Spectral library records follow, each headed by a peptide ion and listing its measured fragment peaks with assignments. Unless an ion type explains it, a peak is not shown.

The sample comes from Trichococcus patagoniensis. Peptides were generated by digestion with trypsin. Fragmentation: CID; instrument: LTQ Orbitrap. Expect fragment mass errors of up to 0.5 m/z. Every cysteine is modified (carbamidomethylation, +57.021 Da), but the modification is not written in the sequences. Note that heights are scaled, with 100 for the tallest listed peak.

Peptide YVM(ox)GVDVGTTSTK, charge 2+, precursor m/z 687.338
467.1 15 b4+ / 537.3 10 y5+ / 594.1 26 y6+ / 678.1 100 prec-H2O++ / 808.1 39 y8+ / 907.2 13 y9+ / 938.3 17 b9+ / 964.3 33 y10+ / 1111.3 16 y11+
Match confidence: secure

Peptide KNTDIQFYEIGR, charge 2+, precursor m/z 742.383
232.2 8 y2+ / 243.3 5 b2+ / 345.4 15 y3+ / 441.3 11 b4-H2O+ / 442.2 11 b4-NH3+ / 459.2 22 b4+ / 474.3 21 y4+ / 544.4 6 a5+ / 554.3 15 b5-H2O+ / 572.2 18 b5+
637.3 21 y5+ / 638.2 6 y5+ 13C / 678.3 6 y11++ / 682.1 7 b6-H2O+ / 683.4 14 b6-NH3+ / 700.2 8 b6+ / 701.2 4 b6+ 13C / 733.2 39 prec-H2O++ / 784.3 52 y6+ / 785.4 14 y6+ 13C
847.2 20 b7+ / 848.3 8 b7+ 13C / 894.2 11 y7-H2O+ / 895.4 19 y7-NH3+ / 912.4 100 y7+ / 913.4 23 y7+ 13C / 1025.3 65 y8+ / 1026.4 32 y8+ 13C / 1139.4 34 b9+ / 1140.4 40 y9+
1141.5 13 y9+ 13C / 1223.6 9 y10-H2O+ / 1235.4 10 b10-NH3+ / 1241.4 53 y10+ / 1242.5 27 y10+ 13C / 1355.3 71 y11+
Match confidence: secure